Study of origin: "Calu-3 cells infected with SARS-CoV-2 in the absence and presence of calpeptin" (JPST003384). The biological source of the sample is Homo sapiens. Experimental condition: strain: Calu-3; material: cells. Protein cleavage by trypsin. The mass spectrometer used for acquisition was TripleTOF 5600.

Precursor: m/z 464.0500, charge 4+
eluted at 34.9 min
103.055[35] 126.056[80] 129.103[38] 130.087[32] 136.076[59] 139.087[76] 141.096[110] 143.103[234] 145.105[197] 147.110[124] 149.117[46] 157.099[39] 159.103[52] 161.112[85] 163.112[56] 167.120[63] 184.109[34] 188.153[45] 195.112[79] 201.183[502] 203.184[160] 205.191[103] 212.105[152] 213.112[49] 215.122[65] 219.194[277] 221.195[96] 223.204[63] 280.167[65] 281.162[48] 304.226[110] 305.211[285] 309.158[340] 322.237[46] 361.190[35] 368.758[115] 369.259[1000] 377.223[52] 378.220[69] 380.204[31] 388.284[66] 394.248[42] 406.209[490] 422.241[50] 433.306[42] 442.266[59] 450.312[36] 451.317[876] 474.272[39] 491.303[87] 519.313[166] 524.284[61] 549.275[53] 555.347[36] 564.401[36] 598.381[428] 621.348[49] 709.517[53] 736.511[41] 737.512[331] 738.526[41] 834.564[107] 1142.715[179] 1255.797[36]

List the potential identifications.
{"(+304.21)-K(+304.21)PPPNLFK(+304.21)": "secure, 99%"}

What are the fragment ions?
305.211 [cleaved tag]; 309.158 [PPN internal]; 369.259 [b1++]; 406.209 [PPPN internal]; 422.241 [PPNL internal]; 433.306 [y1-H2O]; 451.317 [y1]; 598.381 [y2]; 709.517 [a1]; 737.512 [b1]; 834.564 [b2]; 1142.715 [b5]; 1255.797 [b6]

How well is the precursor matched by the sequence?
Theoretical m/z 464.0498; mass error +0.3 ppm.

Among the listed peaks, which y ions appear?
y1 and y2.

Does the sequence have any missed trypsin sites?
No site was missed.